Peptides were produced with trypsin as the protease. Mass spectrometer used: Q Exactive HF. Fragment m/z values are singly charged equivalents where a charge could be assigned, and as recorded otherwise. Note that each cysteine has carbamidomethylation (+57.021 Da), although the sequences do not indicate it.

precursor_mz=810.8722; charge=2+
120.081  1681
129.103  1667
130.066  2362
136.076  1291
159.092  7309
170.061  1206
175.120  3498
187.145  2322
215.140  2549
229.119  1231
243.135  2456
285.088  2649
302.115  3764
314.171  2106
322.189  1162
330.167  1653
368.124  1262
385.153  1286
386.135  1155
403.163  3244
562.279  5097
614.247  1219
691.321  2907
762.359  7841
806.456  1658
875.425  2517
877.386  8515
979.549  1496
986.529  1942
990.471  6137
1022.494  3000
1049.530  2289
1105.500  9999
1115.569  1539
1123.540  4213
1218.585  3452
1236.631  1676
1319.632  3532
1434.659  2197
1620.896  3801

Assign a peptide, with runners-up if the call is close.
WDTLDLDAEGGCIR
Confidence in the match: firm

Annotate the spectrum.
1105.500 (y10+) | 877.386 (y8+) | 762.359 (y7+) | 159.092 (imm W) | 990.471 (y9+) | 562.279 (y5+) | 302.115 (b2+) | 1319.632 (y12+) | 175.120 (y1+) | 1218.585 (y11+) | 403.163 (b3+) | 691.321 (y6+) | 215.140 (internal TL) | 187.145 (internal TL-CO) | 1434.659 (y13+) | 330.167 (internal DTL) | 385.153 (b3-H2O+) | 229.119 (internal LD)

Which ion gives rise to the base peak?
m/z 1105.500 is due to y10+, that is, the last 10 residues (DLDAEGGCIR), charge 1+.